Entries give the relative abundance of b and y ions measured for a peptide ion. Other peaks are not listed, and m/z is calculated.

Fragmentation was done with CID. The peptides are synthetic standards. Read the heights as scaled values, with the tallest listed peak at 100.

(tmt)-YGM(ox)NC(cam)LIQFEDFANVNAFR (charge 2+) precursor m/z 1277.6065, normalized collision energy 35
mz:393.234 int:5 (b1)
mz:450.255 int:5 (b2)
mz:507.267 int:8 (y4)
mz:597.290 int:2 (b3)
mz:606.336 int:5 (y5)
mz:665.315 int:6 (y11^2)
mz:711.333 int:8 (b4)
mz:720.379 int:8 (y6)
mz:791.416 int:11 (y7)
mz:871.364 int:3 (b5)
mz:922.443 int:8 (y15^2)
mz:938.484 int:100 (y8)
mz:979.465 int:2 (y16^2)
mz:984.448 int:9 (b6)
mz:1053.511 int:25 (y9)
mz:1081.493 int:3 (y18^2)
mz:1097.532 int:9 (b7)
mz:1182.554 int:11 (y10)
mz:1225.591 int:19 (b8)
mz:1329.622 int:20 (y11)
mz:1372.659 int:6 (b9)
mz:1457.681 int:16 (y12)
mz:1501.702 int:8 (b10)
mz:1570.765 int:9 (y13)
mz:1616.729 int:27 (b11)
mz:1683.849 int:5 (y14)
mz:1763.797 int:3 (b12)
mz:1834.834 int:3 (b13)
mz:1843.880 int:5 (y15)
mz:1957.922 int:3 (y16)

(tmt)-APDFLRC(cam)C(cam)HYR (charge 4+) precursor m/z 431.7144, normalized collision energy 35
mz:175.119 int:2 (y1)
mz:238.124 int:2 (y3^2)
mz:301.207 int:7 (b1)
mz:338.182 int:9 (y2)
mz:355.501 int:2 (y7^3)
mz:398.260 int:1 (b2)
mz:404.524 int:100 (y8^3)
mz:462.892 int:2 (b9^3)
mz:465.274 int:1 (b6^2)
mz:475.241 int:6 (y3)
mz:476.205 int:13 (y6^2)
mz:513.287 int:35 (b3)
mz:517.246 int:1 (b10^3)
mz:532.747 int:17 (y7^2)
mz:545.289 int:2 (b7^2)
mz:606.282 int:8 (y8^2)
mz:625.305 int:4 (b8^2)
mz:660.355 int:3 (b4)
mz:663.795 int:2 (y9^2)
mz:693.834 int:1 (b9^2)
mz:712.322 int:1 (y10^2)

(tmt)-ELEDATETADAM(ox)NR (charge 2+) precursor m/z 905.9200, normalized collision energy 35
mz:359.213 int:18 (b1)
mz:472.297 int:9 (b2)
mz:507.234 int:36 (y4)
mz:601.339 int:18 (b3)
mz:716.366 int:100 (b4)
mz:787.404 int:9 (b5)
mz:794.346 int:9 (y7)
mz:888.451 int:55 (b6)
mz:1017.494 int:18 (b7)
mz:1095.474 int:45 (y10)
mz:1210.500 int:9 (y11)
mz:1304.605 int:82 (b10)

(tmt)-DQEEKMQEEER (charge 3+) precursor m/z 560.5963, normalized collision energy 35
mz:175.119 int:17 (y1)
mz:304.162 int:53 (y2)
mz:345.197 int:32 (b1)
mz:411.177 int:11 (y6^2)
mz:430.222 int:6 (b5^2)
mz:433.204 int:26 (y3)
mz:473.256 int:19 (b2)
mz:475.224 int:26 (y7^2)
mz:495.742 int:40 (b6^2)
mz:539.745 int:100 (y8^2)
mz:602.298 int:77 (b3)
mz:604.267 int:6 (y9^2)
mz:624.292 int:11 (b8^2)
mz:668.296 int:19 (y10^2)
mz:688.814 int:30 (b9^2)
mz:690.305 int:60 (y5)
mz:731.341 int:87 (b4)
mz:753.335 int:13 (b10^2)
mz:821.346 int:64 (y6)
mz:859.436 int:30 (b5)
mz:949.441 int:6 (y7)

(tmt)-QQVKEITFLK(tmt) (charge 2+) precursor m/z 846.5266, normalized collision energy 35
mz:358.229 int:2 (b1)
mz:376.276 int:100 (y1)
mz:489.360 int:68 (y2)
mz:490.305 int:16 (y6^2)
mz:585.356 int:1 (b3)
mz:602.350 int:57 (b8^2)
mz:603.887 int:18 (y8^2)
mz:636.428 int:2 (y3)
mz:658.892 int:20 (b9^2)
mz:667.916 int:2 (y9^2)
mz:713.451 int:88 (b4)
mz:737.476 int:2 (y4)
mz:955.577 int:3 (b6)
mz:979.603 int:2 (y6)
mz:1107.698 int:4 (y7)
mz:1203.693 int:54 (b8)
mz:1316.778 int:49 (b9)
mz:1334.824 int:18 (y9)

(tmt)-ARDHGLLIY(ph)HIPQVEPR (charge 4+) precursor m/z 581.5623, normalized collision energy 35
mz:175.119 int:1 (y1)
mz:250.645 int:1 (y4^2)
mz:272.172 int:31 (y2)
mz:286.671 int:6 (b3^2)
mz:355.201 int:6 (b4^2)
mz:363.201 int:36 (y6^2)
mz:383.712 int:1 (b5^2)
mz:401.214 int:2 (y3)
mz:419.743 int:4 (y7^2)
mz:440.254 int:4 (b6^2)
mz:495.924 int:3 (b10^3)
mz:496.796 int:100 (b7^2)
mz:500.283 int:11 (y4)
mz:533.618 int:67 (b11^3)
mz:553.338 int:4 (b8^2)
mz:565.969 int:4 (b12^3)
mz:572.335 int:4 (b3)
mz:608.656 int:8 (b13^3)
mz:609.787 int:2 (y9^2)
mz:628.341 int:5 (y5)
mz:641.678 int:8 (b14^3)
mz:666.329 int:2 (y10^2)
mz:674.852 int:15 (b9^2)
mz:684.693 int:22 (b15^3)
mz:722.871 int:3 (y11^2)
mz:725.394 int:89 (y6)
mz:743.382 int:83 (b10^2)
mz:799.924 int:53 (b11^2)
mz:838.478 int:1 (y7)
mz:876.453 int:4 (y14^2)
mz:1105.668 int:1 (b8)

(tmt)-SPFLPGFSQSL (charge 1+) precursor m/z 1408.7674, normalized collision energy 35
mz:561.323 int:31 (b3)
mz:674.407 int:100 (b4)
mz:735.367 int:91 (y7)
mz:771.460 int:3 (b5)
mz:828.482 int:10 (b6)
mz:848.451 int:19 (y8)
mz:975.550 int:34 (b7)
mz:1062.582 int:19 (b8)
mz:1092.572 int:64 (y10)
mz:1190.641 int:32 (b9)
mz:1277.673 int:29 (b10)

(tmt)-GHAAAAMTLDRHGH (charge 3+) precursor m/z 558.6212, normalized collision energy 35
mz:213.098 int:10 (y2)
mz:248.147 int:19 (b3^2)
mz:253.633 int:12 (y4^2)
mz:283.666 int:31 (b4^2)
mz:319.185 int:67 (b5^2)
mz:350.157 int:5 (y3)
mz:354.703 int:40 (b6^2)
mz:367.688 int:2 (y6^2)
mz:418.212 int:7 (y7^2)
mz:420.223 int:7 (b7^2)
mz:424.251 int:12 (b2)
mz:470.747 int:14 (b8^2)
mz:483.732 int:17 (y8^2)
mz:495.288 int:7 (b3)
mz:506.258 int:10 (y4)
mz:519.251 int:7 (y9^2)
mz:527.289 int:10 (b9^2)
mz:566.325 int:7 (b4)
mz:584.803 int:7 (b10^2)
mz:621.285 int:21 (y5)
mz:637.362 int:10 (b5)
mz:662.853 int:26 (b11^2)
mz:708.399 int:14 (b6)
mz:731.383 int:43 (b12^2)
mz:734.369 int:19 (y6)
mz:759.893 int:100 (b13^2)
mz:835.417 int:26 (y7)
mz:839.440 int:5 (b7)
mz:966.457 int:10 (y8)
mz:1037.495 int:2 (y9)
mz:1168.598 int:10 (b10)

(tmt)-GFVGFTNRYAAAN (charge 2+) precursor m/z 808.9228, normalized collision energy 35
mz:287.192 int:7 (b1)
mz:434.260 int:25 (b2)
mz:509.235 int:2 (y5)
mz:533.328 int:30 (b3)
mz:554.809 int:19 (b8^2)
mz:590.350 int:14 (b4)
mz:592.296 int:2 (y11^2)
mz:636.340 int:15 (b9^2)
mz:665.337 int:6 (y6)
mz:671.859 int:38 (b10^2)
mz:707.377 int:52 (b11^2)
mz:737.418 int:41 (b5)
mz:742.896 int:100 (b12^2)
mz:779.379 int:7 (y7)
mz:838.466 int:5 (b6)
mz:880.427 int:5 (y8)
mz:952.509 int:6 (b7)
mz:1027.496 int:3 (y9)
mz:1084.517 int:24 (y10)
mz:1108.610 int:1 (b8)
mz:1183.585 int:10 (y11)
mz:1330.654 int:5 (y12)
mz:1342.711 int:2 (b10)